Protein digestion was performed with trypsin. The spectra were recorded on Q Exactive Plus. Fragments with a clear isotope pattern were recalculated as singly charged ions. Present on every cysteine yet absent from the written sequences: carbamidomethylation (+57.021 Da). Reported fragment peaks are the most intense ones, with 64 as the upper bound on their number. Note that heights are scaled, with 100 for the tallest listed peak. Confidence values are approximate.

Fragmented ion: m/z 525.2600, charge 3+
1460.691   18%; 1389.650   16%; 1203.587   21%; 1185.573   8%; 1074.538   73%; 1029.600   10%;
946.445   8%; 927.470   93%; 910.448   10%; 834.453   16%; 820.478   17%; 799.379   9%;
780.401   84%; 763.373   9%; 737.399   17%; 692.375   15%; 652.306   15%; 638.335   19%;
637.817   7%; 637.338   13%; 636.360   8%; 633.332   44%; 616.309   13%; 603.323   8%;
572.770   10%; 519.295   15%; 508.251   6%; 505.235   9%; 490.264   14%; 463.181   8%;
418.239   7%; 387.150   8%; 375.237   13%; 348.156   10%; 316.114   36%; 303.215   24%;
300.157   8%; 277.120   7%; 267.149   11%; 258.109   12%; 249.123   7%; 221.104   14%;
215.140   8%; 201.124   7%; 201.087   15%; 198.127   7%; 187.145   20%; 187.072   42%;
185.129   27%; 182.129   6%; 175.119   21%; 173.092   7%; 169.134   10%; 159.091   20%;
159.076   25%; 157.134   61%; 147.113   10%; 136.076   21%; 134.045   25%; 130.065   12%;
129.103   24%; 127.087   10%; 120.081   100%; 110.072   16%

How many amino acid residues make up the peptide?
Residues: 13.

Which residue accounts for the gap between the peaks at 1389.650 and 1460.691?
Measured gap 71.041 versus residue mass 71.037: a match to alanine (A).

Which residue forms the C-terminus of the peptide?
Lysine, K.

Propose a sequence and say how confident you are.
LADAEFFFNTDRK
Estimated confidence: very high, 99%
Other candidates: none in contention

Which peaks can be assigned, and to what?
imm F: 120.081
y1-18: 129.103
y1: 147.113
a2: 157.134
int(AD-28): 159.076
int(AE-28): 173.092
b2: 185.129
int(AD): 187.072
int(AE): 201.087
int(EF-28): 249.123
int(ADA): 258.109
int(EF): 277.120
b3: 300.157
y2: 303.215
int(DAE): 316.114
int(AEF): 348.156
int(ADAE): 387.150
y3: 418.239
int(DAEF): 463.181
y4: 519.295
y5-17: 616.309
y5: 633.332
y10^2+: 637.817
y6-17: 763.373
y6: 780.401
y7-17: 910.448
y7: 927.470
y8: 1074.538
y9-18: 1185.573
y9: 1203.587
y11: 1389.650
y12: 1460.691

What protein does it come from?
Glycine--tRNA ligase beta subunit (glyS, A0AB37VI91), residues 327 to 339.

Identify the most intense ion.
Assignment for m/z 120.081: imm F, i.e. the immonium ion of phenylalanine.

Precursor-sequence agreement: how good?
Theoretical m/z = 525.2597, thus error = +0.6 ppm.

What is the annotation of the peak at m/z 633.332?
The peak at m/z 633.332 is assigned to y5, which represents the last 5 residues (NTDRK), charge 1+.